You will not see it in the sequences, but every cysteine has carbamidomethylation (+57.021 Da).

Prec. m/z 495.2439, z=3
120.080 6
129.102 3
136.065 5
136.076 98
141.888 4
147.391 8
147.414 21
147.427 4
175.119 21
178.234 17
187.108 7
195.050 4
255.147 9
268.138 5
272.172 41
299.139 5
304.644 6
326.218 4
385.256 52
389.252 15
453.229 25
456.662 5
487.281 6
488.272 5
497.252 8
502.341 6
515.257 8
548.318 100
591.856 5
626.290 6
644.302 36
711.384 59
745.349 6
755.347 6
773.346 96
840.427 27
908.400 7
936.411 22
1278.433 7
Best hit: ERQTEEYYLPR
Probability correct: 0.99
Also possible: n/a
Calculated mass: 1482.7103 Da | Backbone bonds with an ion: 7 of 10 | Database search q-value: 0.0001 | Precursor neutral mass: 1482.710 Da | Order taken from the database: E1-T4
Assigned peaks:
- 136.076: Imm-Y
- 175.119: y1
- 255.147: y2-NH3
- 268.138: b2-H2O
- 272.172: y2
- 385.256: y3
- 497.252: b4-H2O
- 515.257: b4
- 548.318: y4
- 626.290: b5-H2O
- 644.302: b5
- 711.384: y5
- 745.349: a6
- 773.346: b6
- 840.427: y6
- 936.411: b7

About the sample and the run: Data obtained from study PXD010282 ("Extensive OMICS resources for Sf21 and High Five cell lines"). The study's record names Spodoptera frugiperda and Trichoplusia ni. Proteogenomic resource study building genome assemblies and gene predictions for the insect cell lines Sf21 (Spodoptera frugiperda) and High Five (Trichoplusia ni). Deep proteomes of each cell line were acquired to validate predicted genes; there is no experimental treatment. Sample conditions: strain: High Five; material: cells; extract: tryptic peptides, high pH reversed-phase prefractionated; method: MaxQuant Andromeda peak list, HCD FTMS. Cleaved with trypsin. Peaks come from MaxQuant's processed lists, in which most multiply charged fragments are given as 1+.